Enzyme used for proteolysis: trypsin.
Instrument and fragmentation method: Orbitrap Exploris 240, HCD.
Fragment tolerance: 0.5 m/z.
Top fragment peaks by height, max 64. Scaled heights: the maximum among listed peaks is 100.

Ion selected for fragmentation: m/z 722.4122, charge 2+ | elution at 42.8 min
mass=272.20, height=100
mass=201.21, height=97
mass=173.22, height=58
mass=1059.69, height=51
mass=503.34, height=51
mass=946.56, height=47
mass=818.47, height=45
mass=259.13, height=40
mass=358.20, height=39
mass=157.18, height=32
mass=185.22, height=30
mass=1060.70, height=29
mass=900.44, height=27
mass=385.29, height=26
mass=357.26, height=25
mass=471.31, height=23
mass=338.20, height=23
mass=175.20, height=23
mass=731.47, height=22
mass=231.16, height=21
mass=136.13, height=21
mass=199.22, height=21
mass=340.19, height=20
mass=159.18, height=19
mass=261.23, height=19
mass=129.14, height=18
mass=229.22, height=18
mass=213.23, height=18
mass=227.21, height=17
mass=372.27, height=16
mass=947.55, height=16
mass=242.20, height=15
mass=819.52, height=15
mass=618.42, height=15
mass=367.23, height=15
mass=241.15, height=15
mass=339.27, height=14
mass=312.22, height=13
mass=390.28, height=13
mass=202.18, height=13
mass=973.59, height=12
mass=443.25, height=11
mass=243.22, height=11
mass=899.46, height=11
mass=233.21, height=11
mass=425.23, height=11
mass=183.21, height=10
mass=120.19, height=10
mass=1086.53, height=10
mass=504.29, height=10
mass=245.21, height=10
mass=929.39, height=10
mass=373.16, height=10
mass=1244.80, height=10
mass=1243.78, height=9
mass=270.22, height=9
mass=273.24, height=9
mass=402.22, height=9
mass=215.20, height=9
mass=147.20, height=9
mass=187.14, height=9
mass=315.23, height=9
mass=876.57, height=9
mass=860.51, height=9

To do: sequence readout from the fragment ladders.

The precursor sits at m/z 722.4122 with charge 2+, so the neutral mass is 1442.810 Da.

The y series is read from the C-terminus and starts from water plus a proton (19.018):
y1 175.20: +156.18 = R
y3 402.22: +227.02 = a gap, perhaps A + R, or K/Q + V, or L/I + N
y4 503.34: +101.12 = T
y5 618.42: +115.08 = D
y6 731.47: +113.05 = L/I
y7 818.47: +87.00 = S
y8 946.56: +128.09 = K/Q
y9 1059.69: +113.13 = L/I
y11 1243.78: +184.09 = a gap, perhaps A + L/I, or P + S
Interval from the last y ion to the full peptide (MH+): 200.04 = a gap, perhaps A + E, or C + P, or L/I + S, or T + V

The b-ion series, read from the N-terminus, with a start of 1.007 (one proton):
b2 201.21: +200.20 = a gap, perhaps A + E, or C + P, or L/I + S, or T + V
b3 272.20: +70.99 = A
b4 385.29: +113.09 = L/I

That gives [200.20]ALL(K/Q)SLDT[227.02]R; these steps do not settle the rest. I and L are not distinguished.

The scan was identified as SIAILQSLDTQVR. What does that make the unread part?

200.20: SI, 200.116 by calculation
227.02: QV, 227.127 by calculation
Calculated mass 1442.809 Da; observed 1442.810 Da.

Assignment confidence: 99%
Peak annotations:
272.20,b3+
201.21,b2+
173.22,a2+
1059.69,y9+
503.34,y4+
946.56,y8+
818.47,y7+
157.18,y1-H2O+
1060.70,y9+ isotope
385.29,b4+
357.26,a4+
175.20,y1+
731.47,y6+
947.55,y8+ isotope
819.52,y7+ isotope
618.42,y5+
367.23,b4-H2O+
183.21,b2-H2O+
504.29,y4+ isotope
1243.78,y11+
402.22,y3+